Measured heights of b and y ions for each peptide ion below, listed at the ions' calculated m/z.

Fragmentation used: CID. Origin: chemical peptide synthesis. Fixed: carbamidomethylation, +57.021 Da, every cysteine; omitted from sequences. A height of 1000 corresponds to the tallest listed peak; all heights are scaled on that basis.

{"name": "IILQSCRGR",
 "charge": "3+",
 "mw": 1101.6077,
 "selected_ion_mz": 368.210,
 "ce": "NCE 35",
 "masses": [715.38, 635.30, 555.35, 548.27, 495.27, 468.32, 464.76, 438.73, 436.24, 388.24, 382.19, 340.26, 318.16, 274.64, 232.14, 227.18, 194.62, 175.12],
 "heights": [2, 1, 1, 1, 214, 1, 2, 1000, 1, 1, 51, 10, 14, 3, 1, 141, 1, 1],
 "assignment": ["b6", "y5", "b5", "y4", "y8++", "b4", "b8++", "y7++", "b7++", "y3", "y6++", "b3", "y5++", "y4++", "y2", "b2", "y3++", "y1"]}

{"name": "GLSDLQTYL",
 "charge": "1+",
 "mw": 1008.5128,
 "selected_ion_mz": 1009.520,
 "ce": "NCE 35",
 "masses": [878.43, 839.41, 752.38, 715.36, 637.36, 614.31, 524.27, 486.26, 396.21, 373.17, 295.17],
 "heights": [1000, 22, 6, 268, 45, 152, 63, 62, 6, 15, 3],
 "assignment": ["b8", "y7", "y6", "b7", "y5", "b6", "y4", "b5", "y3", "b4", "y2"]}

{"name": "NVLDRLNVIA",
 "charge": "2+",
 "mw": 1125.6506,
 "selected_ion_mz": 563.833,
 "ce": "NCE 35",
 "masses": [1037.61, 1012.61, 924.53, 913.55, 825.46, 800.46, 711.41, 685.44, 598.33, 529.33, 519.31, 462.77, 442.23, 416.25, 413.23, 400.73, 356.21, 343.22, 327.20, 302.21, 299.67, 214.12, 203.14],
 "heights": [3, 1, 756, 234, 105, 65, 75, 13, 23, 9, 1000, 818, 10, 15, 31, 1, 1, 1, 51, 22, 4, 64, 97],
 "assignment": ["b9", "y9", "b8", "y8", "b7", "y7", "b6", "y6", "b5", "y5", "b9++", "b8++", "b4", "y4", "b7++", "y7++", "b6++", "y6++", "b3", "y3", "b5++", "b2", "y2"]}

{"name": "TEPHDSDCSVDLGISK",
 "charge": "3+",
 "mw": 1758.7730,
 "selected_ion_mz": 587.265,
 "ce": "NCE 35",
 "masses": [1413.56, 1295.58, 1243.45, 1180.55, 1128.43, 1093.52, 1029.36, 978.49, 942.33, 829.87, 818.46, 807.34, 782.30, 765.35, 763.83, 731.43, 716.82, 707.28, 678.77, 667.27, 632.36, 622.23, 580.24, 564.72, 547.26, 517.33, 515.18, 489.75, 471.67, 465.21, 409.73, 404.25, 391.65, 366.22, 347.23, 334.14, 328.15, 316.68, 290.62, 259.17, 234.14, 233.11, 231.10, 202.63],
 "heights": [1, 3, 3, 2, 3, 1, 22, 14, 18, 8, 106, 14, 35, 1000, 43, 120, 8, 25, 25, 7, 306, 72, 14, 70, 43, 68, 43, 43, 50, 3, 15, 56, 15, 17, 9, 1, 2, 4, 2, 1, 22, 1, 72, 1],
 "assignment": ["b13", "y12", "b11", "y11", "b10", "y10", "b9", "y9", "b8", "y15++", "y8", "b15++", "b7", "y14++", "b14++", "y7", "y13++", "b13++", "b12++", "b6", "y6", "b11++", "b5", "b10++", "y10++", "y5", "b9++", "y9++", "b8++", "b4", "y8++", "y4", "b7++", "y7++", "y3", "b6++", "b3", "y6++", "b5++", "y5++", "y2", "b4++", "b2", "y4++"]}

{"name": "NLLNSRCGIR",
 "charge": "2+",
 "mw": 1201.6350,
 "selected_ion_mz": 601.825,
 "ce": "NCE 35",
 "masses": [1028.53, 975.52, 915.45, 862.43, 858.43, 748.39, 698.39, 661.36, 544.80, 542.29, 514.77, 505.26, 488.26, 458.23, 455.26, 429.72, 374.70, 345.22, 341.22, 331.18, 288.20, 228.13, 175.12],
 "heights": [792, 72, 254, 97, 43, 65, 209, 30, 136, 33, 32, 380, 294, 30, 63, 78, 162, 135, 425, 52, 1000, 263, 380],
 "assignment": ["b9", "y8", "b8", "y7", "b7", "y6", "b6", "y5", "y9++", "b5", "b9++", "y4", "y8++", "b8++", "b4", "b7++", "y6++", "y3", "b3", "y5++", "y2", "b2", "y1"]}

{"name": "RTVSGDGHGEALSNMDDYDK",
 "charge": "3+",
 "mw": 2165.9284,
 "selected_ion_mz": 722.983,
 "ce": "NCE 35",
 "masses": [1666.66, 1512.69, 1381.65, 1357.56, 1300.54, 1267.60, 1180.57, 1171.49, 1100.46, 1067.49, 1010.92, 1005.92, 996.45, 987.37, 955.40, 953.41, 905.86, 900.34, 871.87, 867.41, 862.35, 833.84, 814.36, 810.39, 786.30, 776.32, 756.85, 747.81, 691.33, 679.28, 673.33, 655.26, 650.77, 634.30, 616.30, 590.79, 586.25, 550.73, 540.23, 534.25, 501.28, 498.73, 450.67, 444.26, 434.21, 425.20, 405.70, 357.22, 337.17, 328.13, 270.62, 262.14, 258.16, 251.14, 213.11],
 "heights": [1, 1, 2, 160, 45, 7, 28, 170, 225, 26, 284, 35, 48, 488, 30, 95, 19, 179, 343, 27, 19, 10, 225, 124, 66, 355, 46, 50, 230, 35, 258, 126, 21, 144, 479, 345, 19, 36, 150, 1000, 18, 442, 6, 27, 201, 166, 142, 20, 14, 4, 3, 35, 35, 8, 1],
 "assignment": ["y15", "b15", "b14", "y12", "y11", "b13", "b12", "y10", "y9", "b11", "b19++", "y19++", "b10", "y8", "y18++", "b18++", "y17++", "y7", "b17++", "b9", "y16++", "y15++", "b16++", "b8", "y6", "y14++", "b15++", "y13++", "b14++", "y12++", "b7", "y5", "y11++", "b13++", "b6", "b12++", "y10++", "y9++", "y4", "b11++", "b5", "b10++", "y7++", "b4", "b9++", "y3", "b8++", "b3", "b7++", "y5++", "y4++", "y2", "b2", "b5++", "y3++"]}

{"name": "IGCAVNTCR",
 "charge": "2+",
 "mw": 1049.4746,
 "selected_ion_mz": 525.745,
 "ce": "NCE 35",
 "masses": [937.40, 880.38, 876.37, 720.35, 716.34, 649.31, 615.29, 550.24, 501.25, 469.20, 440.69, 436.20, 402.18, 335.15, 331.14, 325.16, 275.62, 175.12, 171.11],
 "heights": [205, 100, 25, 626, 33, 719, 67, 1000, 450, 294, 855, 260, 236, 133, 335, 33, 6, 43, 22],
 "assignment": ["y8", "y7", "b8", "y6", "b7", "y5", "b6", "y4", "b5", "y8++", "y7++", "y3", "b4", "y2", "b3", "y5++", "y4++", "y1", "b2"]}

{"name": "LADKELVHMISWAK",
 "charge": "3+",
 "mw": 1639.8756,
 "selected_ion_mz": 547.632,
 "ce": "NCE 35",
 "masses": [1237.66, 1150.63, 1084.60, 1037.54, 971.51, 906.50, 872.44, 769.45, 764.40, 747.89, 735.39, 728.88, 671.37, 670.38, 619.33, 607.32, 604.35, 575.82, 557.29, 542.80, 519.28, 491.26, 486.26, 453.76, 436.73, 428.25, 404.23, 385.23, 368.20, 335.69, 302.68, 300.16, 279.15, 246.13, 218.15, 214.63, 185.13],
 "heights": [3, 15, 6, 16, 43, 39, 74, 348, 912, 138, 1000, 781, 351, 368, 333, 209, 345, 60, 61, 19, 616, 326, 423, 546, 554, 154, 64, 30, 36, 29, 42, 125, 30, 32, 26, 33, 127],
 "assignment": ["b11", "b10", "y9", "b9", "y8", "b8", "y7", "b7", "y13++", "b13++", "y6", "y12++", "y11++", "b6", "b11++", "y10++", "y5", "b10++", "b5", "y9++", "b9++", "y4", "y8++", "b8++", "y7++", "b4", "y3", "b7++", "y6++", "b6++", "y5++", "b3", "b5++", "y4++", "y2", "b4++", "b2"]}

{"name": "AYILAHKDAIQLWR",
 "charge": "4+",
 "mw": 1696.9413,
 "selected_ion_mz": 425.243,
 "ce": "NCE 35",
 "masses": [1096.61, 1029.58, 786.46, 732.43, 715.42, 669.38, 669.37, 619.34, 612.84, 602.34, 583.83, 548.81, 542.98, 532.31, 515.30, 508.62, 492.27, 488.62, 474.28, 461.28, 456.75, 451.25, 450.93, 446.59, 413.23, 408.90, 399.24, 393.73, 389.55, 366.21, 361.20, 348.19, 335.19, 301.67, 266.49, 237.64, 235.11, 181.10, 175.12],
 "heights": [1, 1, 1, 1, 1, 11, 11, 31, 64, 27, 11, 24, 177, 11, 21, 16, 6, 1000, 127, 3, 6, 48, 48, 12, 55, 152, 3, 61, 8, 15, 75, 10, 7, 16, 4, 11, 98, 2, 20],
 "assignment": ["b10", "y8", "y6", "y12++", "y5", "b12++", "b6", "y10++", "b11++", "y4", "y9++", "b10++", "y13+++", "b5", "y8++", "b13+++", "b9++", "y12+++", "y3", "b4", "b8++", "y7++", "y11+++", "b12+++", "y10+++", "b11+++", "b7++", "y6++", "y9+++", "b10+++", "y2", "b3", "b6++", "y4++", "b7+++", "y3++", "b2", "y2++", "y1"]}

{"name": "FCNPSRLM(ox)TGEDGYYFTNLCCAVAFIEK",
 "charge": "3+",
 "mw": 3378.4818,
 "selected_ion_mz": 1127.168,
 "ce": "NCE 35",
 "masses": [1955.90, 1954.81, 1898.88, 1807.74, 1735.82, 1644.68, 1617.20, 1572.75, 1536.70, 1496.13, 1481.61, 1425.69, 1424.59, 1387.08, 1324.64, 1309.58, 1309.57, 1302.03, 1222.01, 1210.60, 1180.52, 1179.52, 1097.51, 1085.45, 1028.43, 1022.45, 978.46, 977.91, 949.94, 937.48, 875.42, 868.41, 822.84, 786.88, 777.45, 762.34, 741.31, 713.35, 712.80, 706.41, 662.82, 655.29, 607.34, 606.23, 590.77, 562.25, 549.26, 536.31, 519.20, 438.21, 422.15, 389.24, 389.23, 381.67],
 "heights": [59, 31, 6, 70, 89, 117, 20, 310, 105, 47, 161, 559, 382, 101, 391, 121, 121, 56, 104, 347, 177, 78, 1000, 413, 115, 195, 422, 82, 118, 409, 95, 157, 148, 86, 171, 83, 59, 95, 31, 168, 79, 39, 526, 49, 42, 9, 13, 259, 17, 14, 25, 156, 156, 8],
 "assignment": ["y16", "b16", "y15", "b15", "y14", "b14", "b27++", "y13", "y26++", "b25++", "b13", "y12", "b12", "b23++", "y11", "y22++", "b11", "b21++", "b20++", "y10", "b10", "y20++", "y9", "b18++", "b17++", "b8", "y16++", "b16++", "y15++", "y8", "b7", "y14++", "b14++", "y13++", "y7", "b6", "b13++", "y12++", "b12++", "y6", "y11++", "b11++", "y5", "b5", "b10++", "b9++", "y9++", "y4", "b4", "b7++", "b3", "y3", "y7++", "b6++"]}

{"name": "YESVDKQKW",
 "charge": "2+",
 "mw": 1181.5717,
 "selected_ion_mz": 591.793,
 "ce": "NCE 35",
 "masses": [1019.52, 978.49, 890.47, 850.39, 803.44, 722.34, 704.37, 594.24, 589.35, 510.26, 489.75, 479.21, 461.25, 445.74, 402.22, 380.15, 352.69, 333.19, 295.18, 293.11, 205.10],
 "heights": [38, 521, 1000, 376, 176, 102, 472, 30, 1, 135, 349, 32, 216, 969, 12, 167, 31, 176, 4, 663, 162],
 "assignment": ["y8", "b8", "y7", "b7", "y6", "b6", "y5", "b5", "y4", "y8++", "b8++", "b4", "y3", "y7++", "y6++", "b3", "y5++", "y2", "y4++", "b2", "y1"]}

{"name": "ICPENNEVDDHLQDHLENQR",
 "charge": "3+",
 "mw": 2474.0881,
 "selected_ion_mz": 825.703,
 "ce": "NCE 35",
 "masses": [1816.76, 1679.70, 1618.76, 1564.67, 1519.69, 1404.66, 1323.53, 1289.63, 1186.47, 1181.51, 1152.58, 1151.00, 1101.49, 1071.44, 1052.97, 1039.49, 988.45, 965.42, 956.41, 931.42, 911.43, 874.40, 857.35, 840.35, 796.41, 782.84, 760.35, 728.30, 718.81, 702.83, 662.27, 659.35, 645.32, 614.26, 576.79, 546.26, 520.25, 500.22, 456.22, 417.22, 398.71, 371.17, 330.18, 303.18, 274.12, 273.64],
 "heights": [1, 1, 1, 1, 1, 8, 1, 17, 8, 6, 2, 2, 1000, 4, 12, 3, 45, 4, 2, 17, 5, 14, 1, 5, 22, 20, 14, 17, 6, 32, 2, 7, 42, 2, 4, 6, 3, 3, 2, 6, 9, 1, 1, 1, 49, 1],
 "assignment": ["b15", "b14", "y13", "b13", "y12", "y11", "b11", "y10", "b10", "y19++", "y9", "b19++", "y18++", "b9", "y17++", "y8", "y16++", "b16++", "b8", "y15++", "y7", "y14++", "b7", "b14++", "y6", "b13++", "y12++", "b6", "b12++", "y11++", "b11++", "y5", "y10++", "b5", "y9++", "y4", "y8++", "b4", "y7++", "y3", "y6++", "b3", "y5++", "y2", "b2", "y4++"]}

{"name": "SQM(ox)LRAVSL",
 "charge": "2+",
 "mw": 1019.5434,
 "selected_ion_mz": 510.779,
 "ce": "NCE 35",
 "masses": [933.52, 889.46, 805.46, 802.42, 703.36, 658.42, 632.32, 545.34, 476.22, 467.26, 445.23, 403.23, 401.72, 389.24, 363.13, 352.18, 318.20, 316.66, 273.17, 219.13, 216.10],
 "heights": [2, 93, 214, 1000, 97, 86, 94, 95, 49, 69, 539, 14, 215, 81, 44, 65, 24, 22, 4, 590, 99],
 "assignment": ["y8", "b8", "y7", "b7", "b6", "y6", "b5", "y5", "b4", "y8++", "b8++", "y7++", "b7++", "y4", "b3", "b6++", "y3", "b5++", "y5++", "y2", "b2"]}

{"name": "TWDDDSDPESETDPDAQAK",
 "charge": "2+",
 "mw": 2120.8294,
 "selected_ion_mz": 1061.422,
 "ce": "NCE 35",
 "masses": [1975.73, 1904.69, 1834.71, 1776.64, 1719.68, 1705.60, 1604.66, 1590.57, 1493.52, 1489.63, 1402.60, 1378.49, 1287.57, 1277.44, 1190.52, 1148.40, 1061.47, 1061.37, 1010.90, 974.44, 932.33, 917.86, 860.35, 845.40, 835.27, 745.32, 744.35, 720.25, 701.80, 644.29, 633.22, 629.33, 532.27, 531.24, 518.19, 417.25, 403.16, 346.21],
 "heights": [27, 34, 48, 29, 40, 37, 42, 2, 342, 112, 145, 76, 1000, 107, 26, 62, 1, 1, 12, 123, 11, 53, 21, 230, 352, 34, 160, 42, 5, 16, 74, 579, 22, 7, 30, 90, 23, 22],
 "assignment": ["b18", "b17", "y17", "b16", "y16", "b15", "y15", "b14", "b13", "y14", "y13", "b12", "y12", "b11", "y11", "b10", "y10", "b9", "y18++", "y9", "b8", "y17++", "y16++", "y8", "b7", "y14++", "y7", "b6", "y13++", "y12++", "b5", "y6", "y5", "y10++", "b4", "y4", "b3", "y3"]}